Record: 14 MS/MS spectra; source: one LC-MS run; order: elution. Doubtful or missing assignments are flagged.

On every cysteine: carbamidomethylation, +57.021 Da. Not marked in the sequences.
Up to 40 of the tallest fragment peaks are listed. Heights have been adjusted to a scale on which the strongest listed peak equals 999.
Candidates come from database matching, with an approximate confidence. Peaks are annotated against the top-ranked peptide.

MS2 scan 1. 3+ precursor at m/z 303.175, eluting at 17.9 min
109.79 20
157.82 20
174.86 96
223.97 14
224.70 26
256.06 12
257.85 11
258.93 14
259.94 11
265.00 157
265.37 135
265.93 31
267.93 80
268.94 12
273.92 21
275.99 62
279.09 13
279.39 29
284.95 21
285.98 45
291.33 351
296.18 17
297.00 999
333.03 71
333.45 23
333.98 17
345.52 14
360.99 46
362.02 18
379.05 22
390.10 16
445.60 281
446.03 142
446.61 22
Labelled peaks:
174.86 y(1)+
275.99 y(2)+
333.03 y(3)+
265.00 y(5)++
379.05 b(3)+
360.99 b(3)-H2O+
297.00 precursor-H2O+++
Leading candidate: QLHPVGTR
Confidence: very strong, 99%
PTMs: none
Monoisotopic mass: 906.5035 Da
Explained intensity: 51%
Measured neutral mass: 906.503 Da

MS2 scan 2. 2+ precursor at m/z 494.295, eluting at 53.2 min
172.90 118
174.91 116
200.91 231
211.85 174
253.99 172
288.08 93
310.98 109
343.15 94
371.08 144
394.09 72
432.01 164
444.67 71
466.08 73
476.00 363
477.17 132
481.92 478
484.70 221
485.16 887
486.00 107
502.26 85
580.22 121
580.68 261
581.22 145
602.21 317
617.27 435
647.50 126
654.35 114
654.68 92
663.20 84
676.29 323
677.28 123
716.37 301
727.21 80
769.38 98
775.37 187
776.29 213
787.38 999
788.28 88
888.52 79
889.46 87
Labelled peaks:
174.91 y(1)+
288.08 y(2)+
502.26 y(4)+
617.27 y(5)+
716.37 y(6)+
787.38 y(7)+
394.09 y(7)++
888.52 y(8)+
444.67 y(8)++
200.91 b(2)+
371.08 b(4)+
769.38 y(7)-H2O+
253.99 b(3)-H2O+
343.15 a(4)+
485.16 precursor-H2O++
788.28 y(7)+ iso1
Leading candidate: VTAVN(deam)TLLR
Confidence: very strong, 99%
PTMs: deamidation on N5
Monoisotopic mass: 986.5760 Da
Explained intensity: 48%
Measured neutral mass: 986.575 Da

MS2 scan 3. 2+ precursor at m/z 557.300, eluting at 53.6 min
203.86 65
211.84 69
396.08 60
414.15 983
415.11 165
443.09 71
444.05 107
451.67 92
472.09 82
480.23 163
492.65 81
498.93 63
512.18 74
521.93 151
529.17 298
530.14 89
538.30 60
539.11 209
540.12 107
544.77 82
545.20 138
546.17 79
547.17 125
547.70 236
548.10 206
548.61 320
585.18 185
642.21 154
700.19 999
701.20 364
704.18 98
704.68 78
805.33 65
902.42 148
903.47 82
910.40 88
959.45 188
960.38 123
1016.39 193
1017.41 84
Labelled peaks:
203.86 y(2)+
414.15 y(4)+
529.17 y(5)+
642.21 y(6)+
805.33 y(7)+
902.42 y(8)+
451.67 y(8)++
959.45 y(9)+
480.23 y(9)++
1016.39 y(10)+
211.84 b(3)+
472.09 b(5)+
585.18 b(6)+
700.19 b(7)+
910.40 b(9)+
396.08 y(4)-H2O+
512.18 y(5)-NH3+
548.61 precursor-H2O++
415.11 y(4)+ iso1
530.14 y(5)+ iso1
701.20 b(7)+ iso1
903.47 y(8)+ iso1
960.38 y(9)+ iso1
1017.41 y(10)+ iso1
Leading candidate: PGGPYLDPLGK
Confidence: very strong, 99%
PTMs: none
Monoisotopic mass: 1112.5866 Da
Explained intensity: 73%
Measured neutral mass: 1112.585 Da

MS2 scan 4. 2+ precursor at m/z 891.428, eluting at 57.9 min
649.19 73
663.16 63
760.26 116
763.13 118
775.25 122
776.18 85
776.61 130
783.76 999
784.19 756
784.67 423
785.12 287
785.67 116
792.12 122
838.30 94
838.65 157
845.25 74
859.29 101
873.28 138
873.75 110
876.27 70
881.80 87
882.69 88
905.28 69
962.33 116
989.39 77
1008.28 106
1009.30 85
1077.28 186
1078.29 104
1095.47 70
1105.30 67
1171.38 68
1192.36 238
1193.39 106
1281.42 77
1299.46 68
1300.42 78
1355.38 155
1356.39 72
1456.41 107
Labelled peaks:
663.16 y(6)+
792.12 y(7)+
905.28 y(8)+
962.33 y(9)+
1077.28 y(10)+
1192.36 y(11)+
1355.38 y(12)+
1456.41 y(13)+
775.25 y(7)-NH3+
859.29 b(8)-H2O+
1078.29 y(10)+ iso1
1193.39 y(11)+ iso1
1356.39 y(12)+ iso1
Leading candidate: IVLTYDN(deam)GLENSEEGK
Confidence: very strong, 98%
PTMs: deamidation on N7
Monoisotopic mass: 1780.8367 Da
Explained intensity: 25%
Measured neutral mass: 1780.841 Da

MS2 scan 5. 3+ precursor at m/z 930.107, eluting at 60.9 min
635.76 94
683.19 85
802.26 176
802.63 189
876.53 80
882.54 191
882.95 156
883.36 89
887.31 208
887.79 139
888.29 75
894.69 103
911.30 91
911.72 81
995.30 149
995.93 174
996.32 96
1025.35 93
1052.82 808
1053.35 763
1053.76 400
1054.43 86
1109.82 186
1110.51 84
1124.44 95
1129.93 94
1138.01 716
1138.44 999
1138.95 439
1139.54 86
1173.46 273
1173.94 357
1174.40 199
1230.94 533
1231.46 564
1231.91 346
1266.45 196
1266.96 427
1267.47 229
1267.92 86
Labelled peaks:
635.76 y(12)++
802.63 y(15)++
887.31 y(17)++
995.93 y(19)++
1052.82 y(20)++
1109.82 y(21)++
1138.44 y(22)++
1173.94 y(23)++
1231.46 y(24)++
1266.96 y(25)++
882.54 y(26)+++
683.19 b(8)+
876.53 y(26)-H2O+++
Leading candidate: AALADAGIDESGIGYINAHGTSTPENDK selected as M+1
Confidence: strong, 90%
PTMs: none
Monoisotopic mass: 2786.2995 Da
Explained intensity: 43%
Measured neutral mass: 2787.299 Da (M+1 peak)

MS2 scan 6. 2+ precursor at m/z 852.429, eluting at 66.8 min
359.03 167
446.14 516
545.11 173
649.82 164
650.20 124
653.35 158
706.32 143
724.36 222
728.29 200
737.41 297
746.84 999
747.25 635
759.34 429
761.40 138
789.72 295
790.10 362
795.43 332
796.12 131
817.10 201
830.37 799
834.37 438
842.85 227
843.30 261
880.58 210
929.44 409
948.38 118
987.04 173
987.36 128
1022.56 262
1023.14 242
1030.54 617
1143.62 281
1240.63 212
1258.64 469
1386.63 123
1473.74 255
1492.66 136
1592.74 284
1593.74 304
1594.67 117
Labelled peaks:
359.03 y(3)+
759.34 y(7)+
830.37 y(8)+
929.44 y(9)+
1030.54 y(10)+
1143.62 y(11)+
1258.64 y(12)+
1386.63 y(13)+
1473.74 y(14)+
737.41 y(14)++
747.25 a(7)+
446.14 b(4)+ or y(4)+
1240.63 b(12)-H2O+ or y(12)-H2O+
843.30 precursor-H2O++
Leading candidate: MVSQDLTVADVVSPDK
Confidence: very strong, 99%
PTMs: none
Monoisotopic mass: 1702.8448 Da
Explained intensity: 47%
Measured neutral mass: 1702.843 Da

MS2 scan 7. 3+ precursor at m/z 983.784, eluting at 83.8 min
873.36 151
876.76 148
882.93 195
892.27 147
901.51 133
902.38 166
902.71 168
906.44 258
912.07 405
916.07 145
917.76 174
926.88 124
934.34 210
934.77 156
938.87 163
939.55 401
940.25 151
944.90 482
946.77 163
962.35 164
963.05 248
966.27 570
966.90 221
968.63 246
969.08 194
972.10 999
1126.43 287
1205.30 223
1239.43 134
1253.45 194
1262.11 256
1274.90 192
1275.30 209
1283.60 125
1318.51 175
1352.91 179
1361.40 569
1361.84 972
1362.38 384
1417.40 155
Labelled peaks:
906.44 y(7)+
912.07 y(27)+++
1417.40 y(28)++
1274.90 b(26)++
Leading candidate: LVLFSGSTASACGSASAATGPFYCPSDHK selected as M+3
Confidence: very weak, 35%
Measured neutral mass: 2948.330 Da (M+3 peak)

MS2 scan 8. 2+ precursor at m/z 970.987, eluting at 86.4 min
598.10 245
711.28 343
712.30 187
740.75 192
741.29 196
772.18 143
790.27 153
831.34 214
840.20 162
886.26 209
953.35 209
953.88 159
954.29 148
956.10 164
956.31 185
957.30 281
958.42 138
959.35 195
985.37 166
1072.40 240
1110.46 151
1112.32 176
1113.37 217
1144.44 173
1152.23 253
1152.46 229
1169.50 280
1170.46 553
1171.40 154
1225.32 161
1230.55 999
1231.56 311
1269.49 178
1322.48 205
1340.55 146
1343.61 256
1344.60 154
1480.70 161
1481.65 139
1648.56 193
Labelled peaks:
957.30 y(8)+
1113.37 y(10)+
1170.46 y(11)+
1269.49 y(12)+
1112.32 b(12)+
1152.46 y(11)-H2O+
1322.48 b(14)-H2O+
1340.55 y(13)+ or b(14)+
958.42 y(8)+ iso1
1171.40 y(11)+ iso1
Leading candidate: DADLVSAVGGVQIN(deam)YAGYK
Confidence: weak, 45%
Measured neutral mass: 1939.959 Da

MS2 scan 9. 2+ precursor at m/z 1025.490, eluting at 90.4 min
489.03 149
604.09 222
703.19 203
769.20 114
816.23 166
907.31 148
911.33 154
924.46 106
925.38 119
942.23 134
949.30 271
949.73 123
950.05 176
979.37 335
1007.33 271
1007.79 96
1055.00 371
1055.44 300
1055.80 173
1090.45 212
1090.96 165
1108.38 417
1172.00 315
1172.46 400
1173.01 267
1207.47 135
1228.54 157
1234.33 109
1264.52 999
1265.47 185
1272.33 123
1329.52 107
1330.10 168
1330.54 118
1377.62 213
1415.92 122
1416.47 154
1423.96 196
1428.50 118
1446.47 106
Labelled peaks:
489.03 y(4)+
604.09 y(5)+
703.19 y(6)+
816.23 y(7)+
979.37 y(8)+
1108.38 y(9)+
1207.47 y(10)+
1264.52 y(11)+
1377.62 y(12)+
911.33 y(16)++
942.23 b(9)+
1234.33 b(11)+
1446.47 b(13)+
1090.45 y(9)-H2O+
769.20 b(7)-NH3+
925.38 b(9)-NH3+
1329.52 b(12)-H2O+
1330.54 b(12)-NH3+
1428.50 b(13)-H2O+
1265.47 y(11)+ iso1
Leading candidate: DLNN(deam)NTIGVEYLVDQGER
Confidence: very weak, 35%
Alternative assignments: DLNNN(deam)TIGVEYLVDQGER (very weak, 30%); DLN(deam)NNTIGVEYLVDQGER (very weak, 30%)
The fragments leave the site open.
Measured neutral mass: 2048.965 Da

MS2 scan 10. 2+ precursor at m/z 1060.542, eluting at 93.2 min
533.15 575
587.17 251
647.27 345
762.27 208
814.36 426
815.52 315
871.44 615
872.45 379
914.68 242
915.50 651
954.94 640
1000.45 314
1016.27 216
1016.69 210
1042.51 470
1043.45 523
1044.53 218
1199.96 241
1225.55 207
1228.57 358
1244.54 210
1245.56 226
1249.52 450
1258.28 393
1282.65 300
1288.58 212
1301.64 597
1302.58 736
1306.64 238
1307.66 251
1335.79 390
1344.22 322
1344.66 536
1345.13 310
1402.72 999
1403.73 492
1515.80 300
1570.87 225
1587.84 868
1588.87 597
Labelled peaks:
533.15 y(5)+
814.36 y(8)+
871.44 y(9)+
1000.45 y(10)+
1244.54 y(12)+
1301.64 y(13)+
1402.72 y(14)+
1515.80 y(15)+
1249.52 b(12)+
1306.64 b(13)+
1587.84 b(16)+
587.17 b(6)-H2O+
1288.58 b(13)-H2O+
872.45 y(9)+ iso1
1588.87 b(16)+ iso1
Leading candidate: GSISFLITGDEEGPAIN(deam)GTIK
Confidence: moderate, 80%
Measured neutral mass: 2119.069 Da

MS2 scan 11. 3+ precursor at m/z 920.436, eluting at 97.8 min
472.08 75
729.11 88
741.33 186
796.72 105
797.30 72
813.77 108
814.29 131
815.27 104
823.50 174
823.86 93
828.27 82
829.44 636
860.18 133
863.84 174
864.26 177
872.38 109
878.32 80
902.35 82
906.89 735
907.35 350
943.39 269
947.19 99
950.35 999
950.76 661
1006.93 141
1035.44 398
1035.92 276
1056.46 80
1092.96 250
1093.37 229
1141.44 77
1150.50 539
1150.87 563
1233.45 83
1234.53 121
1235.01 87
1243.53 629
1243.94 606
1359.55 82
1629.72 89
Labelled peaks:
814.29 y(15)++
878.32 y(16)++
906.89 y(17)++
950.35 y(18)++
1006.93 y(19)++
1035.44 y(20)++
1092.96 y(21)++
1150.87 y(22)++
1243.53 y(23)++
829.44 y(23)+++
860.18 b(7)+
947.19 b(8)+
1234.53 b(11)+
472.08 y(4)-NH3+
1141.44 y(22)-H2O++
729.11 y(21)+++ or b(6)-H2O+
823.50 y(7)-NH3+ or y(23)-H2O+++
Leading candidate: SWWDDGLSGETDDIGSVVTLHNSIR
Confidence: weak, 45%
Alternative assignments: SWWDDGLSGETDDIGSVVTLHNSLR (weak, 45%)
Mass alone cannot separate the I and L versions.
Measured neutral mass: 2758.286 Da

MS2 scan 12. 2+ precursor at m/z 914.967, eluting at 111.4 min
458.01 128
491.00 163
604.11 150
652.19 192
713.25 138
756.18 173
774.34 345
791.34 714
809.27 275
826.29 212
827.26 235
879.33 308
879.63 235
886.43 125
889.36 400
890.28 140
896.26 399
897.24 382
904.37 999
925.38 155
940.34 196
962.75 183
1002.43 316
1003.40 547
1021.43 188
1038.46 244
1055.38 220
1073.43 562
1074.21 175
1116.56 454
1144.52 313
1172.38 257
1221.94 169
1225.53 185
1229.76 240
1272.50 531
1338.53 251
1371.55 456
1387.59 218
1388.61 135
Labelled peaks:
491.00 y(4)+
604.11 y(5)+
774.34 y(7)+
889.36 y(8)+
1002.43 y(9)+
1073.43 y(10)+
1144.52 y(11)+
1272.50 y(12)+
1371.55 y(13)+
458.01 b(5)+
756.18 b(8)+
827.26 b(9)+
940.34 b(10)+
1055.38 b(11)+
1225.53 b(13)+
1338.53 b(14)+
809.27 b(9)-H2O+
890.28 y(8)+ iso1
Leading candidate: DGN(deam)AVVQAAIDGLIDQTK
Confidence: strong, 90%
PTMs: deamidation on N3
Monoisotopic mass: 1827.9214 Da
Explained intensity: 43%
Measured neutral mass: 1827.919 Da

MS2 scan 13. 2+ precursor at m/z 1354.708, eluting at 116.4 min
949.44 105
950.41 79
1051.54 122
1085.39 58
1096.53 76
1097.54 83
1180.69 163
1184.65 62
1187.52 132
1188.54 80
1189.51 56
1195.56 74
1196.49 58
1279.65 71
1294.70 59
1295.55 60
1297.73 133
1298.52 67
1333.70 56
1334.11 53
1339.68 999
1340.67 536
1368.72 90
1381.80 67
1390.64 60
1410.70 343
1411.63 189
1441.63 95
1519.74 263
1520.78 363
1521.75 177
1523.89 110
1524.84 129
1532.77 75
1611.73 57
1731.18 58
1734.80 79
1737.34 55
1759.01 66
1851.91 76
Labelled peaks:
1340.67 y(13)+
1524.84 y(15)+
1851.91 y(18)+
1184.65 b(11)+
1297.73 b(12)+
1368.72 b(13)+
1097.54 y(10)-H2O+
1734.80 y(17)-H2O+
1279.65 b(12)-H2O+
Leading candidate: DIAFVPDVVEVLAPGAQSSIQ(deam)ELPGR
Confidence: very weak, 30%
Alternative assignments: DIAFVPDVVEVLAPGAQ(deam)SSIQELPGR (very weak, 20%)
The fragments leave the site open.
Measured neutral mass: 2707.401 Da

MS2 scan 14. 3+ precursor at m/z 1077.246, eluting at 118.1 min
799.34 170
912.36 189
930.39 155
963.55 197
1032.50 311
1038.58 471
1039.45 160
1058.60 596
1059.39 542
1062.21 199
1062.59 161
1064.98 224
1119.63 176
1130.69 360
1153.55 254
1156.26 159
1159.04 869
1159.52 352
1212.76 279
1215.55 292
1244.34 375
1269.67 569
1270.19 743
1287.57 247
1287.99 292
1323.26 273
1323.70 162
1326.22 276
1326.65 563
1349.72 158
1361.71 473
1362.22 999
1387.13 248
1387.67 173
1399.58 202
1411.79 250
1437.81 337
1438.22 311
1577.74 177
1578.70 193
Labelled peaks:
1038.58 y(20)++
1130.69 y(22)++
1159.04 y(23)++
1215.55 y(24)++
1244.34 y(25)++
1287.99 y(26)++
1323.26 y(27)++
1387.13 y(29)++
1437.81 y(30)++
799.34 b(10)+
912.36 b(11)+
1153.55 b(14)+
1349.72 y(28)-H2O++
1119.63 b(26)-H2O++
1212.76 a(15)+
Leading candidate: IAAVTGAASGIGLASTEAMLAAGATVVLVDRDEK selected as M+1
Confidence: strong, 90%
PTMs: none
Monoisotopic mass: 3227.7071 Da
Explained intensity: 36%
Measured neutral mass: 3228.716 Da (M+1 peak)

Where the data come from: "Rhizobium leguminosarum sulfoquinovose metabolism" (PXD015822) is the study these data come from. The material is from Rhizobium cf. leguminosarum. Whole-cell lysates in SDS buffer, acetone precipitation, urea/thiourea resuspension, TCEP reduction, chloroacetamide alkylation, overnight trypsin digestion, C18 StageTip cleanup; label-free DDA on LTQ Orbitrap Elite. Experimental condition: material: whole cell lysate; treatment: sulfoquinovose. Protease for the digest: trypsin. Acquisition details: instrument LTQ Orbitrap Elite, fragmentation CID. Expect fragment mass errors of up to 0.5 m/z.